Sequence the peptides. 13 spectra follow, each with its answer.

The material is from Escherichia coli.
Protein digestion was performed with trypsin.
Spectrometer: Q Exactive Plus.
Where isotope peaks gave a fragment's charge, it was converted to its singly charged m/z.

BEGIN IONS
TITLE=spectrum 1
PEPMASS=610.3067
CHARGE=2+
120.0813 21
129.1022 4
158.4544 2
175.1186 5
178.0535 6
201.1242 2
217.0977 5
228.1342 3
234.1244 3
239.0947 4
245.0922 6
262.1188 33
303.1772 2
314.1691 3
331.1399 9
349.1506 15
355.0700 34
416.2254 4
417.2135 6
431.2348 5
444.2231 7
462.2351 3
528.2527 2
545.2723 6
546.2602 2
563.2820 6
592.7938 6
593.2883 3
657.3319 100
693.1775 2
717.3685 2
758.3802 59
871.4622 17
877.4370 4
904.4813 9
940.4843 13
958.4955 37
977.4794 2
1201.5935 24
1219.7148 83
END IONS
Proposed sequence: FNSLTPEQQR
Reliability: almost certain, 99%
Calculated mass: 1218.5993 Da; Precursor mass error: -0.4 ppm; Bonds covered: 7 of 9
Identified fragments: 120.0813 imm. F, 175.1186 y1, 201.1242 SL internal, 234.1244 a2, 245.0922 b2-NH3, 262.1188 b2, 303.1772 y2, 331.1399 b3-H2O, 349.1506 b3, 431.2348 y3, 444.2231 b4-H2O, 462.2351 b4, 545.2723 b5-H2O, 546.2602 b5-NH3, 563.2820 b5, 657.3319 y5, 758.3802 y6, 871.4622 y7, 940.4843 y8-H2O, 958.4955 y8

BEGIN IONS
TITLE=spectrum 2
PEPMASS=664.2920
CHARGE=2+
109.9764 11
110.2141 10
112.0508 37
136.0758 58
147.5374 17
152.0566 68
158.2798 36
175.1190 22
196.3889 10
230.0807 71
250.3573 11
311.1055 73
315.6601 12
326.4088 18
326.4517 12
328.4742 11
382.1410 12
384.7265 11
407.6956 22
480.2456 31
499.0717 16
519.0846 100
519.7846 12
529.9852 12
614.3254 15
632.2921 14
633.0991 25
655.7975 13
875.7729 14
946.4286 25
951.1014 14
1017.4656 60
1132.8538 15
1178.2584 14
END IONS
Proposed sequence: YM(ox)ANAM(ox)GPEGVR
Reliability: highly likely, 90%
Calculated mass: 1326.5697 Da; Precursor mass error: -0.2 ppm; Bonds covered: 4 of 11
Identified fragments: 136.0758 imm. Y, 175.1190 y1, 311.1055 b2, 382.1410 b3, 407.6956 y8-H2O++, 614.3254 y6, 632.2921 prec-CH4SO++, 946.4286 y9, 1017.4656 y10

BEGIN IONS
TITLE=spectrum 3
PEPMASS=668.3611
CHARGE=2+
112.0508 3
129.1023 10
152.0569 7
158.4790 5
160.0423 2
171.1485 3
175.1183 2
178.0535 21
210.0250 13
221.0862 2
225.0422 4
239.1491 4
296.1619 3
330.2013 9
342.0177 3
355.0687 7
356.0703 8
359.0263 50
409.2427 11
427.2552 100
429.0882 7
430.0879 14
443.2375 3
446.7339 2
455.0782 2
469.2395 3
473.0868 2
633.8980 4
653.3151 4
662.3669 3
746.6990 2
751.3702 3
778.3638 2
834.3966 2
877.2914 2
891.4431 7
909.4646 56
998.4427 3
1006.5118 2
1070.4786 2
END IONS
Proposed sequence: KQPDPETLPPTL
Reliability: highly likely, 90%
Calculated mass: 1334.7082 Da; Precursor mass error: -0.4 ppm; Bonds covered: 3 of 11
Identified fragments: 239.1491 b2-H2O, 296.1619 PPT internal, 330.2013 y3, 409.2427 y4-H2O, 427.2552 y4, 469.2395 b4, 653.3151 PDPETL internal, 778.3638 b7-H2O, 909.4646 b8, 1006.5118 b9

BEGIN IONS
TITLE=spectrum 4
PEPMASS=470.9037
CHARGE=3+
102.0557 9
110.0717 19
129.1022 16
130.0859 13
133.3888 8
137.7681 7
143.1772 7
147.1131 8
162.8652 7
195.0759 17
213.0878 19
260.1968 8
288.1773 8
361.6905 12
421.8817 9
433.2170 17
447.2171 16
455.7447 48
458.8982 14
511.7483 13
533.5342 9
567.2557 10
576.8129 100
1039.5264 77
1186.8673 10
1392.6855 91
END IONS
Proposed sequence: EELERENNHLK
Reliability: almost certain, 99%
Calculated mass: 1409.6899 Da; Precursor mass error: -0.4 ppm; Bonds covered: 5 of 10
Identified fragments: 102.0557 a1, 110.0717 imm. H, 129.1022 y1-H2O, 130.0859 y1-NH3, 147.1131 y1, 260.1968 y2, 455.7447 y7++, 511.7483 y8-NH3++, 567.2557 b9-H2O++, 576.8129 y9++, 1039.5264 y8

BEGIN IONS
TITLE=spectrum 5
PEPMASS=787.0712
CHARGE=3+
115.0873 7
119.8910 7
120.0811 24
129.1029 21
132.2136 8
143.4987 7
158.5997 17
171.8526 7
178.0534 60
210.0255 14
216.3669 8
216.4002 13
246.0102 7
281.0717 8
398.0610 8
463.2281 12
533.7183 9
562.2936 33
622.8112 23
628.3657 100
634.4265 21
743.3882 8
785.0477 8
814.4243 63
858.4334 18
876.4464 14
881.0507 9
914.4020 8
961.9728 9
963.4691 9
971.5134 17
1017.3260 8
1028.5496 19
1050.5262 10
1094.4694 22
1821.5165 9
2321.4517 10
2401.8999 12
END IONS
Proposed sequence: KIAAGDTSNLGDTSTLADPGVVEK
Reliability: highly likely, 90%
Calculated mass: 2358.1914 Da; Precursor mass error: +0.1 ppm; Bonds covered: 7 of 23
Identified fragments: 129.1029 y1-H2O, 622.8112 b13++, 628.3657 y6, 743.3882 y7, 814.4243 y8, 858.4334 b9, 971.5134 b10, 1028.5496 b11, 1050.5262 y22-H2O++

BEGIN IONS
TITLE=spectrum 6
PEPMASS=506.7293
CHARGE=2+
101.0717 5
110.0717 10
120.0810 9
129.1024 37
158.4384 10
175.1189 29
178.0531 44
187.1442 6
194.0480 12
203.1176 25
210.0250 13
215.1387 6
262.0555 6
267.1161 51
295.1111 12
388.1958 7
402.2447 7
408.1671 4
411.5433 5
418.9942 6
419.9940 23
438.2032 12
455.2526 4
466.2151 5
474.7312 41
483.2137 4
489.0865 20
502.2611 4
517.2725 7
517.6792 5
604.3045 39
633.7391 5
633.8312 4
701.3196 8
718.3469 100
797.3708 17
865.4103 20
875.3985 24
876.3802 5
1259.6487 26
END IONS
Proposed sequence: M(ox)FNSDNLR
Reliability: almost certain, 99%
Calculated mass: 1011.4444 Da; Precursor mass error: -0.3 ppm; Bonds covered: 6 of 7
Identified fragments: 120.0810 imm. F, 175.1189 y1, 267.1161 a2, 295.1111 b2, 402.2447 y3, 474.7312 prec-CH4SO++, 517.2725 y4, 604.3045 y5, 701.3196 y6-NH3, 718.3469 y6, 865.4103 y7

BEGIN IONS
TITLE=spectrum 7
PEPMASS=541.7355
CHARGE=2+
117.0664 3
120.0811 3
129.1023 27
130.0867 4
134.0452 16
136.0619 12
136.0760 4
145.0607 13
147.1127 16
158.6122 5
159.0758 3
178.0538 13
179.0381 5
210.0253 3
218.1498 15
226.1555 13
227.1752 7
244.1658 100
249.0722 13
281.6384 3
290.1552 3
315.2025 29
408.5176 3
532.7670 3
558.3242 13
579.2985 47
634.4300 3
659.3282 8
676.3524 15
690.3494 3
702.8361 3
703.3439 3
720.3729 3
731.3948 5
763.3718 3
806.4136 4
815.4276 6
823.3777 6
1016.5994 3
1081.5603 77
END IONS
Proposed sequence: SGDFKVEADD
Reliability: highly likely, 90%
Calculated mass: 1081.4564 Da; Precursor mass error: +0.1 ppm; Bonds covered: 5 of 9
Identified fragments: 117.0664 a2, 120.0811 imm. F, 134.0452 y1, 145.0607 b2, 249.0722 y2, 763.3718 b7, 823.3777 y7

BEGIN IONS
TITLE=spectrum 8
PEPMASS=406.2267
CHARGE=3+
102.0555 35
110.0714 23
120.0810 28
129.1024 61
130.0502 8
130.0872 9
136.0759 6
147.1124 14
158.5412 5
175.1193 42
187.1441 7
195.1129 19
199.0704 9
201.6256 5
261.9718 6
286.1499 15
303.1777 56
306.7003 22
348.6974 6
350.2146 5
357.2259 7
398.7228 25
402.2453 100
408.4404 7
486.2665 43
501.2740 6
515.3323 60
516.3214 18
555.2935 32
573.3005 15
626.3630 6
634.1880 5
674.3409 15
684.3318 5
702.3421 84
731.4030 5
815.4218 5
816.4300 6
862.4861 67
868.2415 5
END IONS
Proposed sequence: RVTESELVQR
Reliability: almost certain, 99%
Calculated mass: 1215.6571 Da; Precursor mass error: +0.9 ppm; Bonds covered: 7 of 9
Identified fragments: 102.0555 imm. E, 120.0810 b2-NH3++, 175.1193 y1, 201.6256 y3++, 286.1499 y2-NH3, 303.1777 y2, 357.2259 b3, 402.2453 y3, 486.2665 b4, 515.3323 y4, 555.2935 b5-H2O, 573.3005 b5, 626.3630 y5-H2O, 684.3318 b6-H2O, 702.3421 b6, 731.4030 y6, 815.4218 b7

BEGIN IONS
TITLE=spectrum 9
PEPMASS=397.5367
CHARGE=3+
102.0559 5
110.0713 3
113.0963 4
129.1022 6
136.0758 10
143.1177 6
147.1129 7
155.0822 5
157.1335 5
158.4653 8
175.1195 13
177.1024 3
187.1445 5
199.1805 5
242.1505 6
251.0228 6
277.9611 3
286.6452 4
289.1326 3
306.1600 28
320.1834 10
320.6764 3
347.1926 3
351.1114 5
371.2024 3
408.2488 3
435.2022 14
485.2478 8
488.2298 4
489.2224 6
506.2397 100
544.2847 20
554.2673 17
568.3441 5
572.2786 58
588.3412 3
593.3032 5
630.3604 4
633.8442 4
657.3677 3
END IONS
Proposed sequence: DRVNSIAEMR
Reliability: almost certain, 99%
Calculated mass: 1189.5874 Da; Precursor mass error: +0.8 ppm; Bonds covered: 7 of 9
Identified fragments: 102.0559 imm. E, 175.1195 y1, 177.1024 b3-H2O++, 286.6452 b5++, 289.1326 y2-NH3, 306.1600 y2, 371.2024 b3, 435.2022 y3, 485.2478 b4, 488.2298 y4-H2O, 506.2397 y4, 544.2847 a5, 554.2673 b5-H2O, 572.2786 b5

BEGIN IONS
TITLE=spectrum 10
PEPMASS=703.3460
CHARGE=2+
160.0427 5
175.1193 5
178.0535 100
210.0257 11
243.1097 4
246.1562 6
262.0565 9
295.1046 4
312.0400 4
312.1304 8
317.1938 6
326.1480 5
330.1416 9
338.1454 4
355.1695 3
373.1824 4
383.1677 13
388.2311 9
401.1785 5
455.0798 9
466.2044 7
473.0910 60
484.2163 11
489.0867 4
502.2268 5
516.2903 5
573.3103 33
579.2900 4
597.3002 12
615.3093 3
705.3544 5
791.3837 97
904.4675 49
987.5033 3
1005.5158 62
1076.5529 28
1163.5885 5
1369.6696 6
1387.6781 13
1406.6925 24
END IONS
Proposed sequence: AGGGSATLSMGQAAAR
Reliability: almost certain, 99%
Calculated mass: 1404.6780 Da; Precursor mass error: -0.4 ppm; Bonds covered: 11 of 15
Identified fragments: 175.1193 y1, 243.1097 b4, 246.1562 y2, 312.1304 b5-H2O, 317.1938 y3, 330.1416 b5, 373.1824 a6, 383.1677 b6-H2O, 388.2311 y4, 401.1785 b6, 484.2163 b7-H2O, 502.2268 b7, 516.2903 y5, 573.3103 y6, 597.3002 b8-H2O, 615.3093 b8, 791.3837 y8, 904.4675 y9, 987.5033 y10-H2O, 1005.5158 y10, 1076.5529 y11, 1163.5885 y12

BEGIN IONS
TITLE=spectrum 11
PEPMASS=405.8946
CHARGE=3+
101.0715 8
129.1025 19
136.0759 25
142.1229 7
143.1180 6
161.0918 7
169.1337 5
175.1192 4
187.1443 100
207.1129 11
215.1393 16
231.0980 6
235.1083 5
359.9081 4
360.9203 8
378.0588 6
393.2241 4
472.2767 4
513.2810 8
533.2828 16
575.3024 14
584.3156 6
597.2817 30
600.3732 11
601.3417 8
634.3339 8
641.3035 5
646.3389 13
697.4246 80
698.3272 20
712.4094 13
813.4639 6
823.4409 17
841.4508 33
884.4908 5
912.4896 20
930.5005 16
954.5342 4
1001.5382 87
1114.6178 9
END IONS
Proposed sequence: TLAAVRDAKEAA
Reliability: highly likely, 90%
Calculated mass: 1214.6619 Da; Precursor mass error: +0.1 ppm; Bonds covered: 4 of 11
Identified fragments: 161.0918 y2, 187.1443 a2, 215.1393 b2, 841.4508 y8-H2O, 912.4896 y9-H2O, 930.5005 y9, 1001.5382 y10, 1114.6178 y11

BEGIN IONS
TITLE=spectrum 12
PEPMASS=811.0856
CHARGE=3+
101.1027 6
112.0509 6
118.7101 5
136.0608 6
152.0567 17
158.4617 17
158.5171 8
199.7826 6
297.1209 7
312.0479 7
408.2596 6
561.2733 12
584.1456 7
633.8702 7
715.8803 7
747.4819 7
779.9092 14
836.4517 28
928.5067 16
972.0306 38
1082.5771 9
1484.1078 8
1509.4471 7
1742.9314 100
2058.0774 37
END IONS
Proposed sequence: TGNTDSLALQNIGLETDSRGQLK
Reliability: highly likely, 90%
Calculated mass: 2430.2350 Da; Precursor mass error: -0.0 ppm; Bonds covered: 7 of 22
Identified fragments: 715.8803 y13++, 779.9092 y14++, 836.4517 y15++, 928.5067 y17++, 972.0306 y18++, 1742.9314 y16, 2058.0774 y19

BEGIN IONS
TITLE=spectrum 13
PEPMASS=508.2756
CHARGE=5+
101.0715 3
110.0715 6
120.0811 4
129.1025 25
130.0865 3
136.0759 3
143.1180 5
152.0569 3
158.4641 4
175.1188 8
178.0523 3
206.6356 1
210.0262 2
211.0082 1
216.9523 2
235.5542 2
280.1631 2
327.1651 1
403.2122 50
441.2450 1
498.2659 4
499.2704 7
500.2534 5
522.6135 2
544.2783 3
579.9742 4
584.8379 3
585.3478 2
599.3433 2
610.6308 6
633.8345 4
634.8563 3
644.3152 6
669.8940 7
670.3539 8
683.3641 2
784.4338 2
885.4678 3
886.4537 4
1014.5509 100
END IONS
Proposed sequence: GLKAGDQIQSGVDAAIKPGNTLPMR
Reliability: highly likely, 90%
Calculated mass: 2536.3432 Da; Precursor mass error: -0.6 ppm; Bonds covered: 6 of 24
Identified fragments: 101.0715 imm. Q, 143.1180 a2, 175.1188 y1, 327.1651 b7-NH3++, 403.2122 y3, 499.2704 y4-NH3, 599.3433 y11++, 634.8563 y12++, 670.3539 b7, 683.3641 y13-H2O++, 885.4678 y8